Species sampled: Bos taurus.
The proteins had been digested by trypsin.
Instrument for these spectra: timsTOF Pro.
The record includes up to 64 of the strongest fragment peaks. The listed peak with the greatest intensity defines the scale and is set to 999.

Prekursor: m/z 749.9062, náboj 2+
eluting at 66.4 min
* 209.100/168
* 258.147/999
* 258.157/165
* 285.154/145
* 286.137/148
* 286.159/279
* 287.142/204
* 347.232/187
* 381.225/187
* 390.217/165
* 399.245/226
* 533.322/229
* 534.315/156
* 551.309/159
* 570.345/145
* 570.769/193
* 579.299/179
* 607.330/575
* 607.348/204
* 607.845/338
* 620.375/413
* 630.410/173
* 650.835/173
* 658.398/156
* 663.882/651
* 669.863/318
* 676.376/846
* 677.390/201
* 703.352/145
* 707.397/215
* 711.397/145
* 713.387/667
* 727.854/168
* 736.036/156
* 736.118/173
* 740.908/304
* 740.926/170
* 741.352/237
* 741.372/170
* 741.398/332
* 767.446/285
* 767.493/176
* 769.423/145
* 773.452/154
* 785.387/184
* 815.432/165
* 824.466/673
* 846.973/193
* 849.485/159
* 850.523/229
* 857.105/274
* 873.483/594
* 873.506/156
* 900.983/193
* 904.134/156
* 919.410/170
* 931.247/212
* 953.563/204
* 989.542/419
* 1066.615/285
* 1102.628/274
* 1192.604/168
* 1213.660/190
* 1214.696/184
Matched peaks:
620.38: y6
767.45: y7
824.47: y8
1066.62: y10
1213.66: y11
607.35: y11²⁺
663.88: y12²⁺
286.14: b2
570.77: b10²⁺
258.15: a2
740.91: parent-H2O²⁺
741.40: parent-NH3²⁺
Call: (cam)-DIFNKGFGFGLVK (80%) or D(cam)IFNKGFGFGLVK (5%)
The fragments leave the site open.
Observed mass: 1497.798 Da